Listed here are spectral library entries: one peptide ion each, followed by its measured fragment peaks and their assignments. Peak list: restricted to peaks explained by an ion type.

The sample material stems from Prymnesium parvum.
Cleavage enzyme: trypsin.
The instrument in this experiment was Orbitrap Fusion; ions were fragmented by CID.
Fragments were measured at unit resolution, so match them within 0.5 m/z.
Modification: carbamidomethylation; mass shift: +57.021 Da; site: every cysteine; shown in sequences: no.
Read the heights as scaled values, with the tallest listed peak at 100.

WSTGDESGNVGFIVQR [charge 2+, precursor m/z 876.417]
303.22	12	y_2
402.26	29	y_3
403.19	6	y_3 isotope
515.34	37	y_4
516.29	6	y_4 isotope
529.25	6	b_5-H2O
547.20	8	b_5
662.42	15	y_5
676.17	6	b_6
719.48	100	y_6
720.44	25	y_6 isotope
730.81	6	y_14-H2O++
739.91	16	y_14++
818.50	19	y_7
819.49	9	y_7 isotope
867.75	32	p-H2O++
932.40	6	y_8
989.57	29	y_9
990.67	8	y_9 isotope
1015.39	6	b_10-H2O
1016.37	12	b_10-NH3
1033.41	19	b_10
1034.37	6	b_10 isotope
1076.55	30	y_10
1077.60	13	y_10 isotope
1205.71	15	y_11
1206.64	8	y_11 isotope
1220.48	7	b_12-NH3
1320.64	7	y_12
1333.53	6	b_13-NH3
1350.57	9	b_13
1377.65	11	y_13
1449.61	9	b_14
Certainty: 99%

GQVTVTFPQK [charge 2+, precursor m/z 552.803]
169.02	19	b_2-NH3
186.08	68	b_2
275.23	42	y_2
285.13	47	b_3
372.18	68	y_3
386.29	36	b_4
467.28	51	b_5-H2O
468.27	64	b_5-NH3
485.31	24	b_5
519.33	100	y_4
569.30	27	b_6-NH3
586.46	29	b_6
620.35	61	y_5
716.44	31	b_7-NH3
719.47	27	y_6
820.42	63	y_7
Certainty: 99%

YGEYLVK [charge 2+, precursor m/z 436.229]
130.10	20	y_1-NH3
147.11	48	y_1
221.15	42	b_2
246.09	34	y_2
349.96	22	b_3
428.18	100	p-NH3++
522.19	20	y_4
651.49	26	y_5
708.45	41	y_6
Certainty: 99%